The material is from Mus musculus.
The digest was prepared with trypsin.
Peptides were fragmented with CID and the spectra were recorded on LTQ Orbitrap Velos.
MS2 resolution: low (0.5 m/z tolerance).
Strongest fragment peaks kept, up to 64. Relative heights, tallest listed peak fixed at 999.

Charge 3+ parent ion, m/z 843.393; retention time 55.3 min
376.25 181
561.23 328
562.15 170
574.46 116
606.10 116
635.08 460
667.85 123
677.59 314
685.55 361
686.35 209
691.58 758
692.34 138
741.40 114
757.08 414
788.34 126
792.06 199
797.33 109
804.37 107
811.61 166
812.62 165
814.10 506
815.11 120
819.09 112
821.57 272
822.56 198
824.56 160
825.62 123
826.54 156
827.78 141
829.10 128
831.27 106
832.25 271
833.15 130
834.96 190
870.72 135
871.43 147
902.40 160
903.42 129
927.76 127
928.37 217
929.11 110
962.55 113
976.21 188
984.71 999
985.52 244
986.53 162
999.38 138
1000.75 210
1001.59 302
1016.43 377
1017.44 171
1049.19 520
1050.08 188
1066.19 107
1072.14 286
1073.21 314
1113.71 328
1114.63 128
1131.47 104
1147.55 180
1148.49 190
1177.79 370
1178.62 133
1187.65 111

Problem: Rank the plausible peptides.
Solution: [TMT6plex]-HPDFADAC[Nethylmaleimide]GLMNNNIEEQR, 99%

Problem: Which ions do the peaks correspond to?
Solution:
- y4, 561.23
- y9^2, 574.46
- b9^2, 635.08
- b10^2, 691.58
- b11^2, 757.08
- y6, 788.34
- b5, 797.33
- b12^2, 814.10
- y7, 902.40
- b15^2, 984.71
- y8, 1016.43
- y8 isotope, 1017.44
- b16^2, 1049.19
- b17^2, 1113.71
- y9, 1147.55
- b18^2, 1177.79

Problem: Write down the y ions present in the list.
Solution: y4, y6, y7, y8 and y9.

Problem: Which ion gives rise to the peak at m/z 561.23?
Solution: m/z 561.23 is y4: the last 4 residues (EEQR), charge 1+.